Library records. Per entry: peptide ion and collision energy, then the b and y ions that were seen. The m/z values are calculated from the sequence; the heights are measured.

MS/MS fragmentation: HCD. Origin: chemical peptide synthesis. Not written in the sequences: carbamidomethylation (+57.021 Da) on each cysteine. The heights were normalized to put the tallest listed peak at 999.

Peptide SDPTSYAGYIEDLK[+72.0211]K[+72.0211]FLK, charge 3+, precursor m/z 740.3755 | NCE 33
147.11 761 y1
203.07 200 b2
260.20 353 y2
404.25 79 y5 2+
407.27 365 y3
460.79 89 y6 2+
607.38 690 y4
651.26 108 b6
722.30 286 b7
779.32 167 b8
807.50 816 y5
920.58 245 y6
942.38 196 b9
1035.61 728 y7
1164.65 999 y8
1277.74 208 y9

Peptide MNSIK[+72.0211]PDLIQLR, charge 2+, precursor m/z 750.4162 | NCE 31
175.12 134 y1
246.09 202 b2
288.20 30 y2
333.12 237 b3
372.19 4 b6 2+
379.23 1 y6 2+
416.26 52 y3
427.76 21 y7 2+
446.21 76 b4
486.25 12 b8 2+
527.82 61 y8 2+
529.35 34 y4
627.87 3 y10 2+
642.43 185 y5
646.32 16 b5
663.36 8 b11 2+
757.46 39 y6
854.51 999 y7
858.40 1 b7
971.49 2 b8
1054.63 302 y8
1084.57 3 b9
1167.71 58 y9
1212.63 1 b10
1254.74 67 y10
1368.78 9 y11

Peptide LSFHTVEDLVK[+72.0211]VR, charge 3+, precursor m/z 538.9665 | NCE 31
175.12 371 y1
201.12 380 b2
237.66 51 y3 2+
243.13 54 b4 2+
274.19 203 y2
287.19 105 y4 2+
348.19 16 b3
407.71 28 b7 2+
465.22 94 b8 2+
474.30 999 y3
485.25 230 b4
515.30 93 y8 2+
521.76 51 b9 2+
573.37 931 y4
586.30 59 b5
685.37 65 b6
686.46 104 y5
707.89 35 y11 2+
801.48 182 y6
814.41 81 b7
929.44 552 b8
1029.59 22 y8
1042.52 109 b9
1130.64 77 y9
1141.59 17 b10

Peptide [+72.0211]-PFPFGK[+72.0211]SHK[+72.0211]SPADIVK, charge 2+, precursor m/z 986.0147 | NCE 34
147.11 670 y1
170.08 999 b1
246.18 400 y2
317.15 379 b2
359.27 149 y3
414.20 119 b3
642.38 309 y6
705.88 98 y12 2+
729.41 326 y7
779.42 71 y13 2+
827.94 426 y14 2+
929.53 181 y8
1066.59 136 y9
1153.62 261 y10
1242.62 164 b9
1329.65 263 b10
1410.76 223 y12
1497.74 80 b12
1612.76 231 b13
1654.88 203 y14

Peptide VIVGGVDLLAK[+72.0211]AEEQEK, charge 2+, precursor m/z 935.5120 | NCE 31
147.11 109 y1
213.16 999 b2
276.16 42 y2
312.23 55 b3
369.25 31 b4
404.21 87 y3
426.27 127 b5
525.34 6 b6
533.26 139 y4
559.29 2 y9 2+
640.37 191 b7
662.30 189 y5
733.34 300 y6
753.45 74 b8
866.53 8 b9
885.98 10 y16 2+
933.45 346 y7
937.57 20 b10
1004.49 613 y8
1117.57 254 y9
1230.66 176 y10
1345.68 294 y11
1444.75 53 y12
1501.77 122 y13
1558.80 188 y14
1657.86 100 y15

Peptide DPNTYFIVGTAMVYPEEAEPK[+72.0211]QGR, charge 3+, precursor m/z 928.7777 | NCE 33
175.12 265 y1
213.09 66 b2
232.14 62 y2
329.19 137 y5 2+
360.20 55 y3
428.18 46 b4
591.24 76 b5
606.80 160 y10 2+
657.37 601 y5
688.33 46 y11 2+
738.31 110 b6
786.41 226 y6
851.39 204 b7
857.45 181 y7
950.46 123 b8
986.49 203 y8
1007.48 66 b9
1108.53 84 b10
1115.53 127 y9
1179.57 95 b11
1212.59 999 y10
1310.61 59 b12
1375.65 312 y11
1474.72 64 y12

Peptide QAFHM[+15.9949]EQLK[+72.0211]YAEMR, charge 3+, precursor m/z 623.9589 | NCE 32
175.12 455 y1
200.10 751 b2
306.16 177 y2
347.17 28 b3
435.20 363 y3
435.21 363 y6 2+
491.75 32 y7 2+
501.23 6 b8 2+
506.24 470 y4
669.30 999 y5
693.82 32 y10 2+
760.31 59 b6
762.35 62 y11 2+
835.89 12 y12 2+
869.42 414 y6
888.37 7 b7
982.50 134 y7
1001.45 230 b8
1201.57 13 b9

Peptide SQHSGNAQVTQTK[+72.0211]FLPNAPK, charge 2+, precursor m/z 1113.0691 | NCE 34
147.11 94 y1
244.17 460 y2
315.20 222 y3
353.16 237 b3
440.19 90 b4
526.30 999 y5
611.25 111 b6
639.38 160 y6
682.29 151 b7
810.35 155 b8
909.42 260 b9
1316.72 178 y11
1699.84 75 b15
1872.98 69 y17